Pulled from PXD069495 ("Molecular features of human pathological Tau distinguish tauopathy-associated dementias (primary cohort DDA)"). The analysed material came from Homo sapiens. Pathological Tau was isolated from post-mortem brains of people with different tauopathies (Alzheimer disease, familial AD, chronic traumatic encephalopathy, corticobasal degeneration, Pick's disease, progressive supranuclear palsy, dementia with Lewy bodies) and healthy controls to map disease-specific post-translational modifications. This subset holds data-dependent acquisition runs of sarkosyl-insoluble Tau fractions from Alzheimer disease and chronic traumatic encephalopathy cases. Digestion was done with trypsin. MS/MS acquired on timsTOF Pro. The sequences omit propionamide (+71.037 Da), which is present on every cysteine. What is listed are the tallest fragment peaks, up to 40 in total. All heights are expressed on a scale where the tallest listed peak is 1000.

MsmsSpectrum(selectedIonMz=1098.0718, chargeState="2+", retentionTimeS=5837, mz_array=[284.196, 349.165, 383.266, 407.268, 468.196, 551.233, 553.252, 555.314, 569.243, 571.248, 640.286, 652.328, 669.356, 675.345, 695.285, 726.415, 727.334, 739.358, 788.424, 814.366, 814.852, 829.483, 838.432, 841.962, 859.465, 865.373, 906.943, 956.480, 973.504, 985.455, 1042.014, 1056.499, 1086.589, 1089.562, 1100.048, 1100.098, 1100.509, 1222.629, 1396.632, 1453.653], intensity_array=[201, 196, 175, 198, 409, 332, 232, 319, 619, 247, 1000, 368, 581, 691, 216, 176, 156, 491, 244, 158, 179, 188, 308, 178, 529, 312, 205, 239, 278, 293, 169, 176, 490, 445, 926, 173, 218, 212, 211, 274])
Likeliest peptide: LGIVGDNPDDLLNALNEGISR (0.90)
Elemental formula: C93H155N27O34; Theoretical neutral mass: 2194.1230 Da; Error: +2.8 ppm; Explained intensity: 38%; Backbone bonds with an ion: 9 of 20; Protein: Gephyrin (GPHN, Q9NQX3); Location: 544-564; Organism: Homo sapiens; Peptide ends: one end was not made by the enzyme; Residues the ladder does not order: L1-I3, G5-D6, P8-L11, N16-R21
Explained peaks:
675.345	y6
669.356	b7
859.465	y8
1086.589	y10
1089.562	p-NH3++
652.328	b7-NH3
555.314	b6
973.504	y9
788.424	y7
956.480	y18++
1222.629	b12
906.943	y17++
284.196	b3
383.266	b4